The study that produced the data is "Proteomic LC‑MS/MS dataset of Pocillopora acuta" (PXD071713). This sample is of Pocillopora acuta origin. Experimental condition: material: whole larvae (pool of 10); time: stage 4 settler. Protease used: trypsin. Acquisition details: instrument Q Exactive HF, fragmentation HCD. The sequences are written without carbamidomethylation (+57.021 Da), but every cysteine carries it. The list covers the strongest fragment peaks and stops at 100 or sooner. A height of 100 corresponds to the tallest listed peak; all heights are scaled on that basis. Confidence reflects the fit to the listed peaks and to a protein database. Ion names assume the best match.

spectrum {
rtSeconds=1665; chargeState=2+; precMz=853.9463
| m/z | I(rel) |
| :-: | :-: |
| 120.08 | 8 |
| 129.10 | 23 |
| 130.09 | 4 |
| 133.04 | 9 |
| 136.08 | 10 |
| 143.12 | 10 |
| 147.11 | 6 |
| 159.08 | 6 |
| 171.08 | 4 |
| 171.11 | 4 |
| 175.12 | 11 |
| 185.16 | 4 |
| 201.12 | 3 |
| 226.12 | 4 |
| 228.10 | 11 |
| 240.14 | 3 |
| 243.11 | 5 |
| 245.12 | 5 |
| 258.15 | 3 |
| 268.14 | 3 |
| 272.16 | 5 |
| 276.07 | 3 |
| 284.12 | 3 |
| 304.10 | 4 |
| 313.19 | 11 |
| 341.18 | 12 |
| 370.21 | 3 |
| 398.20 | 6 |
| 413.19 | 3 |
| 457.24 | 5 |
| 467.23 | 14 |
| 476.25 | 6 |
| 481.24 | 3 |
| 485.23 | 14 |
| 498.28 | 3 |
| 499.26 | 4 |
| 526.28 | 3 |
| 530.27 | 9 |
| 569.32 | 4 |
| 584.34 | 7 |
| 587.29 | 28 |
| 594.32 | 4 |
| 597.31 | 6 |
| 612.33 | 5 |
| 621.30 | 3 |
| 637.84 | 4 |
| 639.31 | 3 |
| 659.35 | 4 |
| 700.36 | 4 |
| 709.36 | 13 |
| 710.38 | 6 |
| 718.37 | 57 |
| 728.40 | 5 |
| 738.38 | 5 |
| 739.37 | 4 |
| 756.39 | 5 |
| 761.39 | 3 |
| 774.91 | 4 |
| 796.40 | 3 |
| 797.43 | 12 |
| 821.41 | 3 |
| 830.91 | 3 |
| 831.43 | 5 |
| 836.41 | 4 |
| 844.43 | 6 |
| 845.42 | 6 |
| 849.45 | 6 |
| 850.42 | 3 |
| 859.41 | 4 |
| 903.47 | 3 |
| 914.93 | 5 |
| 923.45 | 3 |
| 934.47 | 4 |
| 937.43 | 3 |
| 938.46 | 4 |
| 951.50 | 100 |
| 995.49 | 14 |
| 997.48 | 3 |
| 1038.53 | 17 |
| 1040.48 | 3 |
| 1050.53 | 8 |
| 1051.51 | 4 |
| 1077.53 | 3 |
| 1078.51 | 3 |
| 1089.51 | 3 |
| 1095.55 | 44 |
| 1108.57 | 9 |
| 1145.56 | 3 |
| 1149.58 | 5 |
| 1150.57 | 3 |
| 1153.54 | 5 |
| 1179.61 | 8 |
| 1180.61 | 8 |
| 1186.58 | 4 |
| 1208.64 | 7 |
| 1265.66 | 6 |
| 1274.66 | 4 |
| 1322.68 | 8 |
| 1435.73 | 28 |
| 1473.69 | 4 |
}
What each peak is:
175.12 y1
530.27 y5
587.29 y6
797.43 y8
951.50 y10
476.25 y10^2+
1038.53 y11
1095.55 y12
1208.64 y13
1265.66 y14
1322.68 y15
1435.73 y16
718.37 y16^2+
774.91 y17^2+
159.08 b2
272.16 b3
612.33 b7
756.39 b9
1274.66 b15
934.47 y10-17
709.36 y16-18^2+
481.24 b6-18
594.32 b7-18
738.38 b9-18
584.34 a7
728.40 a9
845.42 precursor-17^2+
143.12 int. GL-28
171.08 int. P(ox)G
171.11 int. GL
228.10 int. P(ox)GG
240.14 int. LGS-18
258.15 int. LGS
341.18 int. GLP(ox)G
398.20 int. P(ox)GGLG
485.23 int. P(ox)GGLGS
Candidate: TGLP(ox)GGLGSPGPIGPSGNR
Assignment confidence: 90%
Elemental formula: C72H119N23O25; Explained intensity: 59%; Cleavages seen: 13 of 18; Protein: Uncharacterized protein (PMEA_00014103, A0AAU9WZH1); Location: 482-500; Observed mass: 1705.878 Da